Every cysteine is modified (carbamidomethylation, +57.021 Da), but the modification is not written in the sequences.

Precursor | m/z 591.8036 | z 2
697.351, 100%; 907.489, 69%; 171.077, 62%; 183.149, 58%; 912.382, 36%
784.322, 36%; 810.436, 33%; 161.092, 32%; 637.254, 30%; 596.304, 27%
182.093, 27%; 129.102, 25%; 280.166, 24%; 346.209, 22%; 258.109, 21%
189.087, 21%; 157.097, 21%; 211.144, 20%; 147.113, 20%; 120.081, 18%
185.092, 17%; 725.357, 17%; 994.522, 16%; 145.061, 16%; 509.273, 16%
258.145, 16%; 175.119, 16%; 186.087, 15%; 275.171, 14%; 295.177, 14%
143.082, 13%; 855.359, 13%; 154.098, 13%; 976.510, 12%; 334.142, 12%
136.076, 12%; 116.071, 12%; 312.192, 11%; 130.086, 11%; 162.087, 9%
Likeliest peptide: TSSPITSYAQK
P(correct): 99%
Formula: C51H83N13O19; Calculated monoisotopic mass: 1181.5928 Da; Explained intensity: 67%; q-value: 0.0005; Neutral mass: 1181.593 Da
Peaks accounted for:
697.351, 100% y6; 907.489, 69% y8; 171.077, 62% b2-H2O; 183.149, 58% int(PI-CO); 912.382, 36% none
784.322, 36% none; 810.436, 33% y7; 161.092, 32% a2; 637.254, 30% none; 596.304, 27% y5
182.093, 27% none; 129.102, 25% y1-H2O; 280.166, 24% none; 346.209, 22% y3; 258.109, 21% b3-H2O
189.087, 21% b2; 157.097, 21% int(SP-CO); 211.144, 20% int(PI); 147.113, 20% y1; 120.081, 18% none
185.092, 17% int(SP); 725.357, 17% none; 994.522, 16% y9; 145.061, 16% none; 509.273, 16% y4
258.145, 16% y2-NH3; 175.119, 16% none; 186.087, 15% none; 275.171, 14% y2; 295.177, 14% none
143.082, 13% none; 855.359, 13% none; 154.098, 13% none; 976.510, 12% y9-H2O; 334.142, 12% none
136.076, 12% imm Y; 116.071, 12% none; 312.192, 11% int(PIT); 130.086, 11% y1-NH3; 162.087, 9% none

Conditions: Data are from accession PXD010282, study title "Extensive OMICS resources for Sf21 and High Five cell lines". The study's record names Spodoptera frugiperda and Trichoplusia ni. Sample conditions: strain: Sf21; material: cells; extract: tryptic peptides, high pH reversed-phase prefractionated; method: MaxQuant Andromeda peak list, HCD FTMS. Proteolysis: trypsin. The software merged each recognised isotope cluster into one peak at charge 1.